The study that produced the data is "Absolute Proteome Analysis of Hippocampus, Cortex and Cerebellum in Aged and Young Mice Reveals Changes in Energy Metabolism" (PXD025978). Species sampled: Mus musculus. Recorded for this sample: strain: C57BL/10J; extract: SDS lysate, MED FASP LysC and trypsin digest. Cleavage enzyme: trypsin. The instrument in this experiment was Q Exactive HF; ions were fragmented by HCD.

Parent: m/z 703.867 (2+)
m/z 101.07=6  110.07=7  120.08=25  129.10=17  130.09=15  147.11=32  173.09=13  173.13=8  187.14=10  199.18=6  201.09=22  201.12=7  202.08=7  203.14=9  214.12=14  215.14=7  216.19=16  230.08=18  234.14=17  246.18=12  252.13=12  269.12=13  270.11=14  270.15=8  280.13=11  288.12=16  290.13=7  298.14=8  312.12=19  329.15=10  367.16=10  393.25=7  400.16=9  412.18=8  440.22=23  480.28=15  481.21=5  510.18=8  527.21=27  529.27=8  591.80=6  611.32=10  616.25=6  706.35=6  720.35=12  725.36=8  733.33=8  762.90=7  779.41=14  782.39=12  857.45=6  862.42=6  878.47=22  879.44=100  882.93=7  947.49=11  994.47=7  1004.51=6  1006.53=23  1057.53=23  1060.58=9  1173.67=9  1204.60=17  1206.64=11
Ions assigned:
ion	m/z
y2	203.14
y7	779.41
y8	878.47
y9	1006.53
y11	1206.64
b2	201.09
b3	288.12
b10	1057.53
b11	1204.60
b3-H2O	270.11
a2	173.09
Imm-Q	101.07
Imm-F	120.08
Plausible peptides:
1. AESLQVTRGDFLA: secure, 99%
Mods: none
Elemental formula: C61H99N17O21
Calculated monoisotopic mass: 1405.7201 Da
Share of listed intensity explained: 25%
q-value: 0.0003
Protein: Vesicle-fusing ATPase (Nsf, P46460)
Protein positions: 470-482
Organism: Mus musculus
Residues whose order the peaks leave open: A1-E2, T7-D10, L12-A13